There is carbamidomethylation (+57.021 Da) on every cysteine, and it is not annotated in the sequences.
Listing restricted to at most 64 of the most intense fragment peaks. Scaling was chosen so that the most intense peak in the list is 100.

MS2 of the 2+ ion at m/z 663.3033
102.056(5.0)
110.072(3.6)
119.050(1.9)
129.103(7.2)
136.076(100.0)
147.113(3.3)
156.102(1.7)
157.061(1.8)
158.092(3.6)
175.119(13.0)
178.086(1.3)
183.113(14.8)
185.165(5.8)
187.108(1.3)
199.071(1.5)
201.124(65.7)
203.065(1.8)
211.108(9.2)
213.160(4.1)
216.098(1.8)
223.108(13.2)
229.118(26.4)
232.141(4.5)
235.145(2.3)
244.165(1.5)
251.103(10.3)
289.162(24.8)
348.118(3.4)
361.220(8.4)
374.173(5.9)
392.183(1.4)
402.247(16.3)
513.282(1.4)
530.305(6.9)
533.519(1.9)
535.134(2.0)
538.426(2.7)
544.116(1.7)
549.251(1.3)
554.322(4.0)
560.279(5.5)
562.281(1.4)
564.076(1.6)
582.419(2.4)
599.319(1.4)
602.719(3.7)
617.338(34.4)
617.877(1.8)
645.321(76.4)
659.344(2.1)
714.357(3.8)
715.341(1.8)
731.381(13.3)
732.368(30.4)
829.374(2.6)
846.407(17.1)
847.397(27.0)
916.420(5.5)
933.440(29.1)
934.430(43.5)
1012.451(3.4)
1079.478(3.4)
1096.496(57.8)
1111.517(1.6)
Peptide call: EVYSDN[+0.9840]SQLGGR (95%)
Formula: C54H84N16O23; Monoisotopic mass: 1324.5895 Da; Explained intensity: 61%; Protein match: Acetyl-CoA carboxylase, putative (Tb08.10K10.720, Q57YR7); Species: Trypanosoma brucei
Assignments: 136.08 = imm Y, 201.12 = a2, 934.43 = y9, 617.34 = y6, 732.37 = y7, 847.40 = y8, 229.12 = b2, 289.16 = y3, 402.25 = y4, 223.11 = int. YS-CO, 175.12 = y1, 251.10 = int. YS, 211.11 = b2-H2O, 530.31 = y5, 374.17 = b3-H2O, 916.42 = y9-H2O, 102.06 = a1, 232.14 = y2, 714.36 = y7-H2O, 158.09 = y1-NH3, 1079.48 = y10-H2O, 829.37 = y8-H2O, 203.07 = int. SD, 715.34 = y7-NH3, 216.10 = int. SQ, 513.28 = y5-NH3, 392.18 = b3, 599.32 = y6-H2O, 549.25 = y10^2+

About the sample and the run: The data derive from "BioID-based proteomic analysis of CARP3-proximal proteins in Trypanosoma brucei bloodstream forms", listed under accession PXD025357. The sample was prepared from Trypanosoma brucei. Sample conditions: material: cells; time: bloodstream form. The digestion used trypsin. MS/MS acquired on Q Exactive. The peak lists were processed by MaxQuant, which moves fragments of known charge to their 1+ m/z.